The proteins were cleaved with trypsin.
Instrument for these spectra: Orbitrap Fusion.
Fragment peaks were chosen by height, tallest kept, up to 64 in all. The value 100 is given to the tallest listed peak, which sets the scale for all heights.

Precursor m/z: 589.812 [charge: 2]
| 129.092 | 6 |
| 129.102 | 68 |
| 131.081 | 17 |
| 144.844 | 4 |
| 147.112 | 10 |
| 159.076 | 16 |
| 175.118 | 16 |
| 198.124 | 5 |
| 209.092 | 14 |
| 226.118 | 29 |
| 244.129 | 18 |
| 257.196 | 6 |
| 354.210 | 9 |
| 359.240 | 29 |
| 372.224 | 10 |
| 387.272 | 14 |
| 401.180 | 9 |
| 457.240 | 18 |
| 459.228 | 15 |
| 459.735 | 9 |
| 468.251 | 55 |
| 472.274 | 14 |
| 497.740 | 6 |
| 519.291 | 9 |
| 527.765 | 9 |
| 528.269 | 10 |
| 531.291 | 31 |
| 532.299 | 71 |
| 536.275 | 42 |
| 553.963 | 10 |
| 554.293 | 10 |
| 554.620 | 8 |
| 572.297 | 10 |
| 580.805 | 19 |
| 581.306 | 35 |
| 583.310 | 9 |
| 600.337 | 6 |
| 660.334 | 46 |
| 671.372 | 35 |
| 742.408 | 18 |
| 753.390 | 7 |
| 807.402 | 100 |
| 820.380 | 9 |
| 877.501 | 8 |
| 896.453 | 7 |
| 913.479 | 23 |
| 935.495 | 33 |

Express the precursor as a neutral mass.
1177.609 Da, i.e. (m/z − 1.00728) × 2.

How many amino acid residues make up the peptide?
10 residues.

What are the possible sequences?
1. DKKFEGDALR (0.99)

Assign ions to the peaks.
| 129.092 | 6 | ?
| 129.102 | 68 | ?
| 131.081 | 17 | ?
| 144.844 | 4 | ?
| 147.112 | 10 | ?
| 159.076 | 16 | ?
| 175.118 | 16 | y1
| 198.124 | 5 | ?
| 209.092 | 14 | ?
| 226.118 | 29 | b2-18
| 244.129 | 18 | b2
| 257.196 | 6 | int KK
| 354.210 | 9 | b3-18
| 359.240 | 29 | y3
| 372.224 | 10 | b3
| 387.272 | 14 | ?
| 401.180 | 9 | ?
| 457.240 | 18 | y4-17
| 459.228 | 15 | ?
| 459.735 | 9 | y8-17^2
| 468.251 | 55 | y8^2
| 472.274 | 14 | ?
| 497.740 | 6 | ?
| 519.291 | 9 | b4
| 527.765 | 9 | ?
| 528.269 | 10 | ?
| 531.291 | 31 | y5
| 532.299 | 71 | y9^2
| 536.275 | 42 | ?
| 553.963 | 10 | ?
| 554.293 | 10 | ?
| 554.620 | 8 | ?
| 572.297 | 10 | ?
| 580.805 | 19 | precursor-18^2
| 581.306 | 35 | precursor-17^2
| 583.310 | 9 | ?
| 600.337 | 6 | ?
| 660.334 | 46 | y6
| 671.372 | 35 | ?
| 742.408 | 18 | ?
| 753.390 | 7 | ?
| 807.402 | 100 | y7
| 820.380 | 9 | b7
| 877.501 | 8 | ?
| 896.453 | 7 | ?
| 913.479 | 23 | ?
| 935.495 | 33 | y8